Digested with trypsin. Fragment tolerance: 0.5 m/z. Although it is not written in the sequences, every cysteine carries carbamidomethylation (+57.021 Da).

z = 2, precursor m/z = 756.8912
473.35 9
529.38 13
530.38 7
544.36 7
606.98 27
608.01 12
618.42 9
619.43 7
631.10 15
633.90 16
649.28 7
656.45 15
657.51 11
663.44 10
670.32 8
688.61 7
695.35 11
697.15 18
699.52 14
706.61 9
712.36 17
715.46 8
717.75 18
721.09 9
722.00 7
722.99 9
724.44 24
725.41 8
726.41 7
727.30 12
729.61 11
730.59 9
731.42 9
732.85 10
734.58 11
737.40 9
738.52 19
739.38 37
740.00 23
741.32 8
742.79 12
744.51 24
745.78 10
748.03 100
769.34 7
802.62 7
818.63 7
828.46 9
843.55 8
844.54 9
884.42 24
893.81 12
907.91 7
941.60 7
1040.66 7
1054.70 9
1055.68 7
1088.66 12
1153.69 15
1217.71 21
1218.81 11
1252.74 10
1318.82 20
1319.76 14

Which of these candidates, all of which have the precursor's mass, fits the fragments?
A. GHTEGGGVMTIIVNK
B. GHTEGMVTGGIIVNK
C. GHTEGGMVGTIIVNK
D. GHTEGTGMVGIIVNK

Selected: C, GHTEGGMVGTIIVNK. Count of matched b and y ions: 10 for A, 9 for B, 12 for C and 9 for D.

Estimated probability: 0.99
Interpreted peaks:
y(4)	473.35
b(7)	670.32
y(7)	744.51
p-H2O(2+)	748.03
b(8)	769.34
y(8)	843.55
b(11)	1040.66
y(11)	1088.66
b(12)	1153.69
y(12)	1217.71
y(12) iso1	1218.81
b(13)	1252.74
y(13)	1318.82
y(13) iso1	1319.76